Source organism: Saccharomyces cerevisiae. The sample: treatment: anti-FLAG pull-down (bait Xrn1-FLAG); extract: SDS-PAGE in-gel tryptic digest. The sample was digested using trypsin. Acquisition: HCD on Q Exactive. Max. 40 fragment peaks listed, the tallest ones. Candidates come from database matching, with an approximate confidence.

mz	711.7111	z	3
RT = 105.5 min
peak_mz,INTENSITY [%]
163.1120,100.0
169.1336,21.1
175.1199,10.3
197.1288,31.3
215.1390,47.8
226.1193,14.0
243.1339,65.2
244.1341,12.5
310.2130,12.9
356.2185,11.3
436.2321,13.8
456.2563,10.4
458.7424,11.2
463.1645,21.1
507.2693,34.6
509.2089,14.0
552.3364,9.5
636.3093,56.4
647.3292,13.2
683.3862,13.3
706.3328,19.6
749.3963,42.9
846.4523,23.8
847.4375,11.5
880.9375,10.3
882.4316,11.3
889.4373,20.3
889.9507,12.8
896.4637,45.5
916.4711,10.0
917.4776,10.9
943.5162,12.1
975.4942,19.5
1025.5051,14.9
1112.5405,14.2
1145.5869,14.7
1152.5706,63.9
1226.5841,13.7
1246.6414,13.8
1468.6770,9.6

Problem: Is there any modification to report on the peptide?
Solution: None.

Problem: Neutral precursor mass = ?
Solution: With 1.00728 as the proton mass, (m/z − 1.00728) × 3 = 2132.111 Da.

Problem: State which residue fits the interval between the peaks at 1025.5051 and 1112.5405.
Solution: The two peaks differ by 87.0354; this matches serine (S), residue mass 87.0320.

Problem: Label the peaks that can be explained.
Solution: 175.1199 is y1, 436.2321 is y3, 507.2693 is y4, 636.3093 is y5, 749.3963 is y6, 896.4637 is y7, 1025.5051 is y8, 1112.5405 is y9, 1226.5841 is y10, 1468.6770 is y12, 889.4373 is y15^2, 243.1339 is b2, 356.2185 is b3, 552.3364 is b5, 880.9375 is y15-17^2, 215.1390 is a2, 169.1336 is PV-28 internal, 197.1288 is PV internal, 310.2130 is IPV internal

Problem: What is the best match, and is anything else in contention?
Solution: ELIPVINQNSEFLEANFR
Match probability: 0.90

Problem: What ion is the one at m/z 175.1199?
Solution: The ion observed at m/z 175.1199 is y1. It represents the last residue (R), charge 1+.